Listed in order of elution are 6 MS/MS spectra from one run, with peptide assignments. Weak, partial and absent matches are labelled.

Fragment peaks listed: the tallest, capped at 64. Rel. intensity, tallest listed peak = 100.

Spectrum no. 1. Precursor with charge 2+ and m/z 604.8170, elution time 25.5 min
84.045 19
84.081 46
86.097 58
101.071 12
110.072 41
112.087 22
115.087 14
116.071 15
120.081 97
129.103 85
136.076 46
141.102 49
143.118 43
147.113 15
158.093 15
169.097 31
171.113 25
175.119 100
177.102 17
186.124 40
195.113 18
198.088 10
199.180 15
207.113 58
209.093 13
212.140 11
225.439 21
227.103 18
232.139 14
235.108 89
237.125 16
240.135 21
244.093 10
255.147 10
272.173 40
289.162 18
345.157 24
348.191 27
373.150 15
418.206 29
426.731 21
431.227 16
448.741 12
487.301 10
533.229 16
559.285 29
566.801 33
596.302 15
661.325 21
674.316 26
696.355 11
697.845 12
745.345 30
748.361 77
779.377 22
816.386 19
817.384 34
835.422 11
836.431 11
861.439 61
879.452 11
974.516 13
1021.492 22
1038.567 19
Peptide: AYILSKDEGGR
Conf.: 99%
Other candidates: n/a
Precursor error: -0.2 ppm
Matched intensity: 42%
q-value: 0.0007
Source protein: Elongation factor Tu (tuf, A0ABY6ICY7)
Organism: Streptomyces peucetius
Matched peaks:
y1	175.119
y2	232.139
y3	289.162
y4	418.206
y5	533.229
y6	661.325
y7	748.361
y8	861.439
y8^2	431.227
y9	974.516
b2	235.108
b3	348.191
y1-NH3	158.093
a2	207.113
p-NH3^2	596.302
int. EGG	244.093
imm(E-H2O)	84.045
imm(K-NH3)	84.081
imm(L/I)	86.097
imm(R-NH3)	112.087
imm(Y)	136.076

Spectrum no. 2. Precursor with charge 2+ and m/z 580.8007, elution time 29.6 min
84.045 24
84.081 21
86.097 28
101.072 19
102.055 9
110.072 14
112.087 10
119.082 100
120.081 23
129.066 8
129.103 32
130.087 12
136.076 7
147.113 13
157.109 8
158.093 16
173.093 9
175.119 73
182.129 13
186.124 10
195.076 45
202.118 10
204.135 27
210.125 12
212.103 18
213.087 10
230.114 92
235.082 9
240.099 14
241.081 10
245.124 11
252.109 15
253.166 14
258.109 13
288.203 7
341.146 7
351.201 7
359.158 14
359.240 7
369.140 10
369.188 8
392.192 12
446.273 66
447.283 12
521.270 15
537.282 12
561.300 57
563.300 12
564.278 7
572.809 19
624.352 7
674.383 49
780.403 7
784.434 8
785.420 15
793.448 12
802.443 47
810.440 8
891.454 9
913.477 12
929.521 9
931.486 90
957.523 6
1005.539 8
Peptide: [Carbamidomethyl]-TAEQLDSALR
Conf.: 35%
Other candidates: n/a
Matched peaks:
y1	175.119
y2	288.203
y3	359.240
y4	446.273
y5	561.300
y6	674.383
y7	802.443
y8	931.486
b2	230.114
b3	359.158
y1-H2O	157.109
y1-NH3	158.093
y7-H2O	784.434
y7-NH3	785.420
y8-H2O	913.477
b2-H2O	212.103
b3-H2O	341.146
a2	202.118
int. EQ-H2O	240.099
int. EQ	258.109
imm(E-H2O)	84.045
imm(L/I)	86.097
imm(Q)	101.072
imm(E)	102.055
imm(R-NH3)	112.087

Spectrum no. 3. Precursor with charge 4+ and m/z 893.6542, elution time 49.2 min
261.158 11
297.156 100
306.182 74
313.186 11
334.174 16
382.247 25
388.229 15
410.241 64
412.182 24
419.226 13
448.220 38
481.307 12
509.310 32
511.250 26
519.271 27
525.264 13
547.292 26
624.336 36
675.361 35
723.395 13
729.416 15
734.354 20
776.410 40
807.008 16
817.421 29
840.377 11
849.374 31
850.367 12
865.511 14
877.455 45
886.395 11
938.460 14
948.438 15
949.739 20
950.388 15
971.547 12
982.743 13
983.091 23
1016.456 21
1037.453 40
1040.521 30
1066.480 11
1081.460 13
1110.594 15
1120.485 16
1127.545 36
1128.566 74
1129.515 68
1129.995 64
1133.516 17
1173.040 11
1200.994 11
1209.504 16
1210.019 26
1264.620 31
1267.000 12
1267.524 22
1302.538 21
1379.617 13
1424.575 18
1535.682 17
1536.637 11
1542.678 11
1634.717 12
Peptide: VDPQALVGWADC[Carbamidomethyl]PSPC[Carbamidomethyl]HHYDHSYTTGVMGGVR at M+2
Conf.: 99%
Other candidates: n/a
Matched intensity: 51%
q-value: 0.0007
Matched peaks:
y4	388.229
y5	519.271
y7	675.361
y8	776.410
y9	877.455
y10	1040.521
y11	1127.545
y12	1264.620
y13	1379.617
y14	1542.678
y15^2	840.377
y18^2	1037.453
y20^2	1129.515
y21^2	1209.504
y22^2	1267.000
y23^2	1302.538
y25^3	949.739
y26^3	982.743
b5	511.250
b6	624.336
b7	723.395
y20-H2O^2	1120.485
y21-NH3^2	1200.994
int. PQA	297.156
int. QAL	313.186
int. PQAL	410.241
int. DPQA	412.182
int. PQALV	509.310

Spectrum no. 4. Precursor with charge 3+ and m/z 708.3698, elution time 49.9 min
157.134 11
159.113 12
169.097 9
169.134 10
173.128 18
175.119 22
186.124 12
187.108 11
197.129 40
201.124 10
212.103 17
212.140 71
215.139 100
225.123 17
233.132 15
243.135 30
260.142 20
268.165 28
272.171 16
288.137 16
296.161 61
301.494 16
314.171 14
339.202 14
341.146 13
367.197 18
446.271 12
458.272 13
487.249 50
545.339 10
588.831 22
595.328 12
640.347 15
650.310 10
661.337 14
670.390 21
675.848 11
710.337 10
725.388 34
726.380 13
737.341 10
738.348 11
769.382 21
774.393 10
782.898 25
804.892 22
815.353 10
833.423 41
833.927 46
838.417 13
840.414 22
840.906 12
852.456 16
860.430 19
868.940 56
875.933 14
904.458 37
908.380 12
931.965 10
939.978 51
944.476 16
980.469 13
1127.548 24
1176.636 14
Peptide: ELAAATDVAGLRDAMFRGEK at M+2
Conf.: 90%
Other candidates: n/a
Matched intensity: 41%
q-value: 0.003
Matched peaks:
y7	838.417
y12^2	675.848
y13^2	725.388
y14^2	782.898
y15^2	833.423
y16^2	868.940
y17^2	904.458
y18^2	939.978
b2	243.135
b3	314.171
y16-NH3^2	860.430
b2-H2O	225.123
b3-H2O	296.161
b4-H2O	367.197
a2	215.139
y15^2 M+1	833.927

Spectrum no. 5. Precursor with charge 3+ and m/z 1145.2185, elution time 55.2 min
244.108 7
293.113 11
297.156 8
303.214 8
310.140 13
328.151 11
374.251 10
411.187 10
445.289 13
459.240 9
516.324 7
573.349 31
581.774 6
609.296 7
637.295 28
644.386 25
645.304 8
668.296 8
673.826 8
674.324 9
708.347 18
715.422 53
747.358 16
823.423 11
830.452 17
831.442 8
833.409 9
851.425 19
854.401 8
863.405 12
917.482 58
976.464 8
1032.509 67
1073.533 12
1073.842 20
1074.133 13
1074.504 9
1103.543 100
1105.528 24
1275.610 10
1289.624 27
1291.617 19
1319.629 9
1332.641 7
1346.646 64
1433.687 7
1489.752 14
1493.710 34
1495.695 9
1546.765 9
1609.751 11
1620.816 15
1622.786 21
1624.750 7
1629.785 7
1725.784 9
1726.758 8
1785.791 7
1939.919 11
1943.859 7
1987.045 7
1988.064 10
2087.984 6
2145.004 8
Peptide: TLPTETAHPELEGLGTYEFGWADSDAAGAAAKR at M+1
Conf.: 99%
Other candidates: n/a
Matched intensity: 71%
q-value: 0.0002
Matched peaks:
y2	303.214
y3	374.251
y4	445.289
y5	516.324
y6	573.349
y7	644.386
y8	715.422
y9	830.452
y10	917.482
y10^2	459.240
y11	1032.509
y12	1103.543
y13	1289.624
y13^2	645.304
y14	1346.646
y14^2	673.826
y15	1493.710
y15^2	747.358
y17	1785.791
y19	1943.859
y25^2	1291.617
y31^2	1609.751
b8	851.425
b12	1319.629
b14	1489.752
b15	1546.765
b18	1939.919
b32^2	1629.785
b8-H2O	833.409
int. GW	244.108
int. YE	293.113
int. PTE-H2O	310.140
int. PTE	328.151
int. PTETAH	637.295
y14^2 M+1	674.324

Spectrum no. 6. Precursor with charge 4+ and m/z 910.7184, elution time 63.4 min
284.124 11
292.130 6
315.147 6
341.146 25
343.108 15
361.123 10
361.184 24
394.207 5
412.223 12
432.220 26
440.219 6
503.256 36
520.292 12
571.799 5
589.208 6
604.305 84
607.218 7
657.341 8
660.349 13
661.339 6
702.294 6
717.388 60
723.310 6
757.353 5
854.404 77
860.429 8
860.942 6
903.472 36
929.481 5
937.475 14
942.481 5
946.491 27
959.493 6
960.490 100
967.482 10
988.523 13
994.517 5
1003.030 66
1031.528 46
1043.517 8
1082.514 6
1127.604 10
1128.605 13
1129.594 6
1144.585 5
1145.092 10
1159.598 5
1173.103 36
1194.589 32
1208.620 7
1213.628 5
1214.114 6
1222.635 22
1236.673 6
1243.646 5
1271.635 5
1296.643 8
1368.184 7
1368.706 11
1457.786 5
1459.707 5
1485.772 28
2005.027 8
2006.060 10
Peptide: GRELGFPTANVETLPHTAIPADGVYAGWLTAAGER at M+2
Conf.: 99%
Other candidates: n/a
Matched intensity: 72%
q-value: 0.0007
Source protein: Riboflavin biosynthesis protein (OGH68_26995, A0ABY6ICL0)
Organism: Streptomyces peucetius
Matched peaks:
y3	361.184
y4	432.220
y5	503.256
y6	604.305
y7	717.388
y8	903.472
y9	960.490
y10	1031.528
y11	1194.589
b6	660.349
b9	929.481
b10	1043.517
b11^2	571.799
b12	1271.635
b14	1485.772
b18^2	946.491
b19	2005.027
b19^2	1003.030
b22^2	1144.585
b23^2	1173.103
b24^2	1222.635
b27^2	1368.184
y9-H2O	942.481
b18-H2O^2	937.475
b19-NH3^2	994.517
b24-H2O^2	1213.628
b24-NH3^2	1214.114
a12	1243.646
int. PAD	284.124
int. YAG	292.130
int. AGW	315.147
int. PADG	341.146
int. PHTAI	520.292
b22^2 M+1	1145.092

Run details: The sample material stems from Streptomyces peucetius subsp. caesius. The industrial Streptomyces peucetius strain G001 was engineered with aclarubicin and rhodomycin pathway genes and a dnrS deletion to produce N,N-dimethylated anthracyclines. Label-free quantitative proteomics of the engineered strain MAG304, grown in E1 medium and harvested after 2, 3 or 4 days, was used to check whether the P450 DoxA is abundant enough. Proteolytic enzyme: trypsin. Mass spectrometer Q Exactive HF, fragmentation HCD.